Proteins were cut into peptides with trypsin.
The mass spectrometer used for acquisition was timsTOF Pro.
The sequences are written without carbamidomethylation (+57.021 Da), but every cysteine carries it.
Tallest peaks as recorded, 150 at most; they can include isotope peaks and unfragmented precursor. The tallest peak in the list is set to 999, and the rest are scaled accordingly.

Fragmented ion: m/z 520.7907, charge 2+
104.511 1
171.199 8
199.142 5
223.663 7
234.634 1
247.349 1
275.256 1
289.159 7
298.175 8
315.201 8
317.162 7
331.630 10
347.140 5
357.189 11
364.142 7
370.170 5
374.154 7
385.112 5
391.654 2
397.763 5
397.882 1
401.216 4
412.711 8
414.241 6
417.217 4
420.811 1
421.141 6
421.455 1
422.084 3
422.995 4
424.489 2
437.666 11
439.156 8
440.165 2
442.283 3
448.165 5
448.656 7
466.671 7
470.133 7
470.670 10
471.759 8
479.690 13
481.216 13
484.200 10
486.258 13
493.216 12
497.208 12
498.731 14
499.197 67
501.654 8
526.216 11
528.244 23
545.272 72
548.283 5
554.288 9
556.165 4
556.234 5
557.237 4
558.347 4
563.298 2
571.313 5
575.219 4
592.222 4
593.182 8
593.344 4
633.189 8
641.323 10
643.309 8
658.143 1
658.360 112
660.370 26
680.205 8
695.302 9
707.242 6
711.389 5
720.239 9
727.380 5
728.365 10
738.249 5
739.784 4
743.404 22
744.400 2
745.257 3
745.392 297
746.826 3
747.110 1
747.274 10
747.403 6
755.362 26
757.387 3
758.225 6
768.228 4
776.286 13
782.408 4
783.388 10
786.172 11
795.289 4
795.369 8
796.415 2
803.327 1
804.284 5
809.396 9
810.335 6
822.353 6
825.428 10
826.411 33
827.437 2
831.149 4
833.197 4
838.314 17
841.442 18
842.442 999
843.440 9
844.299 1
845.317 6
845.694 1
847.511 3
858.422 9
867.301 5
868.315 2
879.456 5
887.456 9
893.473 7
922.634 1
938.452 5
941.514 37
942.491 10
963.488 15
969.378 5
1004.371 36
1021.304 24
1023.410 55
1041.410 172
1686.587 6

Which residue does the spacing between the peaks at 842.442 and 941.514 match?
Delta = 99.072; match: valine (V) (residue mass 99.068).

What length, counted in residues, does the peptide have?
9 residues.

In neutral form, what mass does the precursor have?
1039.567 Da, found by subtracting 1.00728 from the m/z and multiplying the difference by 2.

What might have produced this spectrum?
VVPSLQQNR (0.99)

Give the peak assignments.
y2 = 289.159, y3 = 417.217, y4 = 545.272, y5 = 658.360, y6 = 745.392, y7 = 842.442, y8 = 941.514, b2 = 199.142, y4-NH3 = 528.244, y6-H2O = 727.380, y6-NH3 = 728.365, y7-NH3 = 825.428, internal PSL = 298.175, internal PSLQQ = 554.288, y7 13C = 843.440

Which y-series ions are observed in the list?
y2, y3, y4, y5, y6, y7 and y8.

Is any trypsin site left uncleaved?
The peptide contains none.

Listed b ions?
b2.

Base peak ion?
m/z: 842.442 | Ion: y7 | Description: the last 7 residues (PSLQQNR), charge 1+